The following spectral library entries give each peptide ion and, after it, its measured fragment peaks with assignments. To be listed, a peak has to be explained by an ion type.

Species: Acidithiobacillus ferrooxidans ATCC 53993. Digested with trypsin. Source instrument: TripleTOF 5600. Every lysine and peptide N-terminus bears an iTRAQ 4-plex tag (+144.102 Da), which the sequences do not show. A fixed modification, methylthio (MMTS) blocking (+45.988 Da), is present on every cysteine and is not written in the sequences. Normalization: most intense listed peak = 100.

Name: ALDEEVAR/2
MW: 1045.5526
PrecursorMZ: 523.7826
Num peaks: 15
145.11 25 whole tag
175.12 18 y1
188.15 17 a1
216.15 18 b1
246.16 10 y2
345.23 24 y3
374.12 8 internal DEE
444.25 30 b3
474.27 32 y4
603.31 51 y5
701.30 6 y6-NH3
702.34 54 b5
718.33 20 y6
831.41 35 y7
1046.56 100 parent
P(correct): 99%

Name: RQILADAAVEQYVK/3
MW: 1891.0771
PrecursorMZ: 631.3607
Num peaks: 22
136.08 14 imm Y
291.22 100 y1
390.28 54 y2
412.24 14 b2-NH3
514.35 9 a3
526.30 11 y8²⁺
542.35 9 b3
553.34 56 y3
655.43 10 b4
663.39 13 y4-H2O
664.39 30 y4-NH3
681.41 29 y4
726.48 10 b5
792.42 19 b13-H2O²⁺
796.44 9 y13²⁺
810.45 32 y5
841.50 93 b6
912.54 81 b7
955.59 49 a8
983.58 72 b8
1082.65 11 b9
1211.68 26 b10
P(correct): 99%

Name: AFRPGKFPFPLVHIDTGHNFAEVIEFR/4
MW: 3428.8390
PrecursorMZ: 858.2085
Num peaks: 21
110.07 49 imm H
145.11 18 whole tag
175.12 21 y1
322.19 45 y2
447.22 16 internal FAEV
451.23 24 y3
663.38 30 y5
717.40 18 b10²⁺
807.43 30 b19³⁺
1010.53 73 y8
1047.58 22 b16-H2O²⁺
1107.54 30 y9-NH3
1124.57 67 y9
1261.63 22 y10
1308.79 34 a9
1318.66 24 y11
1336.75 100 b9
1419.68 25 y12
1518.92 28 a11
1546.91 65 b11
1646.01 26 b12
P(correct): 99%

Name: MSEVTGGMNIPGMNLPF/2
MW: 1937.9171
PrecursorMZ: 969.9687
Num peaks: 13
263.14 37 y2
286.12 20 internal PGM
358.21 15 y3-H2O
400.17 46 internal PGMN
492.23 56 b3
591.29 49 b4
674.33 29 b5-H2O
692.34 24 b5
806.39 50 b7
937.42 51 b8
1051.47 100 b9
1136.56 14 a10
1164.54 82 b10
P(correct): 99%